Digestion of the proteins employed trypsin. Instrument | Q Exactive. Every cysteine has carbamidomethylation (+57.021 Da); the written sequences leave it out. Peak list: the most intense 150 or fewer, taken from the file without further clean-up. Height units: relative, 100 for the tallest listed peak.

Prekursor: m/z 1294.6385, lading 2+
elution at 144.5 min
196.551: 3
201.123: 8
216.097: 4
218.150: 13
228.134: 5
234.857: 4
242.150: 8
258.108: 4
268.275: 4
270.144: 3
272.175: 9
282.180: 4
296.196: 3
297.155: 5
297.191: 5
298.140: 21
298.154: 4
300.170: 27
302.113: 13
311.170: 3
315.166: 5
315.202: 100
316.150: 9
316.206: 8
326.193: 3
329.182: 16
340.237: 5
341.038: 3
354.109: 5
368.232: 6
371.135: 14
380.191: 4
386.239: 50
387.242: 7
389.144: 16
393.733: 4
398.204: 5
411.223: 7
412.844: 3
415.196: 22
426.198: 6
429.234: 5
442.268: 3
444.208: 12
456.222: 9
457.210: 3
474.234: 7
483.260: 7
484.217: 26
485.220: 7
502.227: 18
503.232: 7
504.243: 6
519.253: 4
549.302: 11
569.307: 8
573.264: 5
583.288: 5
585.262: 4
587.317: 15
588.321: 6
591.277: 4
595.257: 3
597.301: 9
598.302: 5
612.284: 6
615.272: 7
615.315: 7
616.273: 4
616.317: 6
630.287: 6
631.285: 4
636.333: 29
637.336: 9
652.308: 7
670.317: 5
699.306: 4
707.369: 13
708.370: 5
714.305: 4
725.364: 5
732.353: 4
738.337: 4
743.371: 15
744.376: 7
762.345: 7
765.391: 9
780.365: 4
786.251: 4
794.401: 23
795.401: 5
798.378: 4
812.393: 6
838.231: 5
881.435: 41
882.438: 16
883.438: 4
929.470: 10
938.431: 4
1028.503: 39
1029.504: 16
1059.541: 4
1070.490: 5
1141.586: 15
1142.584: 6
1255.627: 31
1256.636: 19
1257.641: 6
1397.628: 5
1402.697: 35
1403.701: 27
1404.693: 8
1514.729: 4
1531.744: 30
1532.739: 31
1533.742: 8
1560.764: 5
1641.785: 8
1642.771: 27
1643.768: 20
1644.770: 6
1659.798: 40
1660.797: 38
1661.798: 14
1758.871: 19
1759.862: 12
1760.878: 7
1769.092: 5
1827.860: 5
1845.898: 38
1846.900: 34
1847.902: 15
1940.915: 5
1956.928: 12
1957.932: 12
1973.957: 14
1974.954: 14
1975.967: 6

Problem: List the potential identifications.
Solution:
  IWDSLQSVQEFNLFSSASYAPAK (prob. 0.99)

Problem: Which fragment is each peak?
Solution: {"218.150": "y2", "315.202": "y3", "386.239": "y4", "549.302": "y5", "636.333": "y6", "707.369": "y7", "794.401": "y8", "881.435": "y9", "1028.503": "y10", "1141.586": "y11", "1255.627": "y12", "1402.697": "y13", "1531.744": "y14", "1659.798": "y15", "1758.871": "y16", "1845.898": "y17", "1973.957": "y18", "300.170": "b2", "415.196": "b3", "502.227": "b4", "615.315": "b5", "743.371": "b6", "929.470": "b8", "1560.764": "b13", "201.123": "y2-NH3", "297.191": "y3-H2O", "1641.785": "y15-H2O", "1642.771": "y15-NH3", "1956.928": "y18-NH3", "484.217": "b4-H2O", "597.301": "b5-H2O", "725.364": "b6-H2O", "812.393": "b7-H2O", "272.175": "a2", "474.234": "a4", "587.317": "a5", "216.097": "internal-QS", "228.134": "internal-VQ", "242.150": "internal-LQ", "258.108": "internal-QE", "297.155": "internal-QSV-H2O", "298.140": "internal-DSL-H2O", "302.113": "internal-WD", "311.170": "internal-SLQ-H2O", "315.166": "internal-QSV", "316.150": "internal-DSL", "329.182": "internal-SLQ", "371.135": "internal-WDS-H2O", "389.144": "internal-WDS", "444.208": "internal-DSLQ", "504.243": "internal-VQEF", "316.206": "y3 13C", "387.242": "y4 13C", "485.220": "b4-H2O 13C", "503.232": "b4 13C", "588.321": "a5 13C", "598.302": "b5-H2O 13C", "637.336": "y6 13C", "708.370": "y7 13C", "744.376": "b6 13C", "795.401": "y8 13C", "882.438": "y9 13C", "883.438": "y9 13C2", "1029.504": "y10 13C", "1142.584": "y11 13C", "1256.636": "y12 13C", "1257.641": "y12 13C2", "1403.701": "y13 13C", "1404.693": "y13 13C2", "1532.739": "y14 13C", "1533.742": "y14 13C2", "1643.768": "y15-NH3 13C", "1644.770": "y15-NH3 13C2", "1660.797": "y15 13C", "1661.798": "y15 13C2", "1759.862": "y16 13C", "1760.878": "y16 13C2", "1846.900": "y17 13C", "1847.902": "y17 13C2", "1957.932": "y18-NH3 13C", "1974.954": "y18 13C", "1975.967": "y18 13C2"}

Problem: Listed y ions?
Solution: y2, y3, y4, y5, y6, y7, y8, y9, y10, y11, y12, y13, y14, y15, y16, y17 and y18.